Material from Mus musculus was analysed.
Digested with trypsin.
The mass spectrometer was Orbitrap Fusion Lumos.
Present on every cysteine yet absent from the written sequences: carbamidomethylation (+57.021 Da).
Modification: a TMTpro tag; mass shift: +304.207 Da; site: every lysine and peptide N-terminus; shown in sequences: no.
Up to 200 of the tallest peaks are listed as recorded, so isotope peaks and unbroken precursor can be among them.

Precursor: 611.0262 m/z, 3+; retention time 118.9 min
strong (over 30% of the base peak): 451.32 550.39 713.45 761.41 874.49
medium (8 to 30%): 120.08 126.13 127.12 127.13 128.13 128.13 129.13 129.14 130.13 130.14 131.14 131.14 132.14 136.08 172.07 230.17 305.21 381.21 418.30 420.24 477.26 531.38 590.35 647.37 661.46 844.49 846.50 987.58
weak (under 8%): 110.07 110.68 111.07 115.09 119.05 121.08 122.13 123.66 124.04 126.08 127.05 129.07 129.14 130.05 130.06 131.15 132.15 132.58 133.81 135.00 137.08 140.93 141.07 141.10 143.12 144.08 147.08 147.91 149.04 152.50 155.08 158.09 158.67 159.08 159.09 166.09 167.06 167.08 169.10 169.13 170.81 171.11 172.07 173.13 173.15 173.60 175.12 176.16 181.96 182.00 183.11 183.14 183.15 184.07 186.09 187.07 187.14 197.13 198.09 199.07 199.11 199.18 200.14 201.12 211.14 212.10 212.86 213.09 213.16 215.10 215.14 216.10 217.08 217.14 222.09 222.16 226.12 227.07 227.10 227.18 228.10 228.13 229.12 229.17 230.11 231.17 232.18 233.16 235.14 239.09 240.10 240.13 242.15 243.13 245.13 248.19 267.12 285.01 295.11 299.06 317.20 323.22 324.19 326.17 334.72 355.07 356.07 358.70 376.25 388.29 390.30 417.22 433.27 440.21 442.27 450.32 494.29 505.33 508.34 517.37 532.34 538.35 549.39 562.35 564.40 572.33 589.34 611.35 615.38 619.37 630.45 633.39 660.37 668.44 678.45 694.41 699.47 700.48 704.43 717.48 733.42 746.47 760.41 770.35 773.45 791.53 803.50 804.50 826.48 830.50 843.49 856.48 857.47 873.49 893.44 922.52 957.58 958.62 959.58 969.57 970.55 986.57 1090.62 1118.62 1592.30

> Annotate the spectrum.
| m/z | ion |
|---|---|
| 451.32 | y1 |
| 550.39 | y2 |
| 713.45 | y3 |
| 844.49 | y4 |
| 957.58 | y5 |
| 420.24 | b1 |
| 477.26 | b2 |
| 590.35 | b3 |
| 647.37 | b4 |
| 761.41 | b5 |
| 874.49 | b6 |
| 987.58 | b7 |
| 1118.62 | b8 |
| 826.48 | y4-H2O |
| 572.33 | b3-H2O |
| 856.48 | b6-H2O |
| 857.47 | b6-NH3 |
| 969.57 | b7-H2O |
| 970.55 | b7-NH3 |
| 562.35 | a3 |
| 619.37 | a4 |
| 733.42 | a5 |
| 846.50 | a6 |
| 959.58 | a7 |
| 1090.62 | a8 |
| 143.12 | GI-CO internal |
| 144.08 | GN-CO internal |
| 171.11 | GI internal |
| 172.07 | GN internal |
| 199.18 | LL-CO internal |
| 200.14 | NL-CO internal |
| 217.14 | LM-CO internal |
| 227.18 | LL internal |
| 228.13 | NL internal |
| 245.13 | LM internal |
| 267.12 | MY-CO internal |
| 295.11 | MY internal |
| 136.08 | immonium Y |
| 305.21 | tag ion |
| 126.13 | tag reporter |
| 127.12 | tag reporter |
| 127.13 | tag reporter |
| 128.13 | tag reporter |
| 128.13 | tag reporter |
| 129.13 | tag reporter |
| 129.14 | tag reporter |
| 129.14 | tag reporter |
| 130.13 | tag reporter |
| 130.14 | tag reporter |
| 131.14 | tag reporter |
| 131.14 | tag reporter |
| 131.15 | tag reporter |
| 132.14 | tag reporter |
| 132.15 | tag reporter |
| 137.08 | immonium Y isotope |

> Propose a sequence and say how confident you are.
{"N[Deamidated]GIGNLLMYVK": "99%"}

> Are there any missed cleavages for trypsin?
Missed sites: 0.

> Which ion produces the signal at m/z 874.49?
m/z 874.49 = b6; the first 6 residues (NGIGNL), charge 1+.